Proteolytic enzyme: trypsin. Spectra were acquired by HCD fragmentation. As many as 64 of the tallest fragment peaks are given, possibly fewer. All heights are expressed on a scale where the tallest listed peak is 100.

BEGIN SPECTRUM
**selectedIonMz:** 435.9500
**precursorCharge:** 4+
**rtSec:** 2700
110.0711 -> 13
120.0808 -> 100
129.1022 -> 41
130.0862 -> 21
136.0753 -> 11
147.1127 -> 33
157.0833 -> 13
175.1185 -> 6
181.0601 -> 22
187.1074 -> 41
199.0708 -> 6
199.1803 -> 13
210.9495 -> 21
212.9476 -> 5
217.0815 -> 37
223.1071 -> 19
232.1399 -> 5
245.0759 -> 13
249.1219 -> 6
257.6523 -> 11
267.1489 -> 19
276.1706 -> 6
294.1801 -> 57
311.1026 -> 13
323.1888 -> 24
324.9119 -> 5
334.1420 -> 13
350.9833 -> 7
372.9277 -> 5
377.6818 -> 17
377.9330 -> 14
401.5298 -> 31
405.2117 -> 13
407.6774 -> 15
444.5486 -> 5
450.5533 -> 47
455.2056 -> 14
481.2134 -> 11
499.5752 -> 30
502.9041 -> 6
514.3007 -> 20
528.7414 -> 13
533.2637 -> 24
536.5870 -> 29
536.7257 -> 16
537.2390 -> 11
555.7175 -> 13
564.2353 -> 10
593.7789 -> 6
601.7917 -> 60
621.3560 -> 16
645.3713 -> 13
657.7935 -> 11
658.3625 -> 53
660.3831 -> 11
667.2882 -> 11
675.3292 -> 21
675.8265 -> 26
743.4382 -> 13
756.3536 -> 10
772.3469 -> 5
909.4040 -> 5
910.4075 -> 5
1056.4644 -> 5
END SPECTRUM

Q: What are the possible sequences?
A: DEFFHEREDLEFK, 99%

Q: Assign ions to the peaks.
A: imm. F (120.08), y9(2+) (601.79), y2 (294.18), y10(3+) (450.55), y1-H2O (129.10), a2 (217.08), y1 (147.11), y9(3+) (401.53), y11(3+) (499.58), y10(2+) iso1 (675.83), y8(2+) (533.26), y1-NH3 (130.09), y10(2+) (675.33), b8-H2O(2+) (536.73), imm. H (110.07), b2 (245.08), y3-H2O (405.21), b7(2+) (481.21), y2-H2O (276.17)

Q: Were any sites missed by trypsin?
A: Missed sites: 1, after R7.